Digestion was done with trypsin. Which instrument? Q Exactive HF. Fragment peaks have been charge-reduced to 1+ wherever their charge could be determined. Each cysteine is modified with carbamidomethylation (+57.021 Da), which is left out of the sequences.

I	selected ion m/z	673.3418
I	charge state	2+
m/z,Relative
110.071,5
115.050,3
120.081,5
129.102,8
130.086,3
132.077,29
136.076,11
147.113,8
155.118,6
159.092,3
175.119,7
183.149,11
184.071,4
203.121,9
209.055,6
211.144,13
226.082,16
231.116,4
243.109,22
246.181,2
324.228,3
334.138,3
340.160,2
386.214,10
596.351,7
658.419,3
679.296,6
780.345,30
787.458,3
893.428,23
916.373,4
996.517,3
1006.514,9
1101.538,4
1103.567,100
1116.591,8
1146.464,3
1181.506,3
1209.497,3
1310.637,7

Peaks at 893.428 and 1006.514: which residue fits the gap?
Subtraction gives 113.086, which matches the residue mass of leucine or isoleucine (L/I) (113.084).

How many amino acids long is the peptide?
11 amino acid residues.

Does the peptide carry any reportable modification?
Negative.

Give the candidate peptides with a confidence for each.
NQPLITSCAWR
Estimated probability: 90%
Not ruled out: none

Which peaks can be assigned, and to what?
W immonium: 159.092
y1: 175.119
int PL-CO: 183.149
int PL: 211.144
b2-NH3: 226.082
b2: 243.109
int PLI: 324.228
b3: 340.160
y5: 679.296
y6: 780.345
y7: 893.428
y8: 1006.514
y9: 1103.567

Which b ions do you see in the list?
b2 and b3.

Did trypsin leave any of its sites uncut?
Zero missed sites.

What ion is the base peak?
The peak at m/z 1103.567 comes from y9, that is, the last 9 residues (PLITSCAWR), charge 1+.

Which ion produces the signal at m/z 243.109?
m/z 243.109: b2, the first 2 residues (NQ), charge 1+.